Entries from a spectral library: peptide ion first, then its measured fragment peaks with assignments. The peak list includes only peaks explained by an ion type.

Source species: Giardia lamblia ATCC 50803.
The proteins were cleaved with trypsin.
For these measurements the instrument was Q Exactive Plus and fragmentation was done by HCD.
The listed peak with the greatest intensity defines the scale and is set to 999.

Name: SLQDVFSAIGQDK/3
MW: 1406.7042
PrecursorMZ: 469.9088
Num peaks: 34
101.071 116 immonium Q
120.081 999 immonium F
129.102 160 y1-H2O
130.086 74 y1-NH3
131.082 74 internal-SA-CO
143.118 57 internal-IG-CO
147.113 160 y1
157.133 116 internal-AI-CO
159.077 41 internal-SA
171.113 39 internal-IG
173.128 601 a2
185.128 52 internal-AI
186.087 54 internal-GQ
187.108 40 internal-DV-CO
201.123 211 b2
215.103 55 internal-DV
242.150 55 internal-LQ
244.093 251 internal-QD
262.140 200 y2
280.655 58 y5++
329.182 51 b3
343.162 80 internal-QDV
373.171 41 y3-NH3
390.199 46 y3
414.198 41 internal-IGQD
426.194 45 b4-H2O
430.190 53 y4-NH3
444.208 171 b4
447.219 771 y4
525.266 66 b5-H2O
543.280 114 b5
560.304 380 y5
631.342 192 y6
718.372 240 y7
Probability correct: 99%

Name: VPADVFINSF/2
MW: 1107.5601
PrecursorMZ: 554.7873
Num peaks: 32
86.097 999 immonium L/I
87.056 102 immonium N
88.040 16 immonium D
120.081 578 immonium F
141.102 18 internal-PA-CO
166.086 346 y1
169.098 18 internal-PA
169.133 42 a2
174.087 30 internal-NS-CO
184.071 30 internal-NS-H2O
197.128 49 b2
200.139 32 internal-IN-CO
202.082 86 internal-NS
228.133 43 internal-IN
233.166 27 internal-FI-CO
235.109 62 y2-H2O
253.119 235 y2
261.160 16 internal-FI
284.123 169 internal-PAD
349.151 50 y3-H2O
350.133 39 y3-NH3
355.198 44 a4
362.170 33 internal-DVF
383.193 175 b4
454.265 39 a5
482.262 86 b5
530.261 145 internal-PADVF
601.333 56 a6
629.329 129 b6
643.343 63 internal-PADVFI
742.415 54 b7
856.450 33 b8
Probability correct: 99%

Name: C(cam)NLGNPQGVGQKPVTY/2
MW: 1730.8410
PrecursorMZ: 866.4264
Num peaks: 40
133.043 586 a1
136.075 276 immonium Y
169.133 264 internal-PV-CO
171.114 55 internal-LG
183.113 54 internal-VT-H2O
186.088 79 internal-QG
197.129 475 internal-PV
201.123 241 internal-VT
212.104 68 internal-NP
226.119 291 internal-PQ
258.054 83 b2-NH3
275.081 984 b2
283.129 307 y2
285.155 67 internal-NLG
298.175 176 internal-PVT
314.180 81 internal-GQK
325.223 58 internal-KPV
360.168 195 a3
371.139 80 b3-NH3
382.208 78 internal-LGNP
388.164 520 b3
445.184 98 b4
461.243 66 y4-H2O
479.250 452 y4
542.203 182 b5-NH3
559.227 324 b5
567.289 229 internal-PQGVGQ
587.325 80 y11++
607.346 190 y5
767.300 71 b7-NH3
792.430 529 y7
891.504 235 y8
923.403 109 b9-NH3
940.425 101 b9
948.516 269 y9
1059.540 79 y10-NH3
1155.606 80 y11-H2O
1173.626 999 y11
1287.673 65 y12
1344.682 266 y13
Probability correct: 99%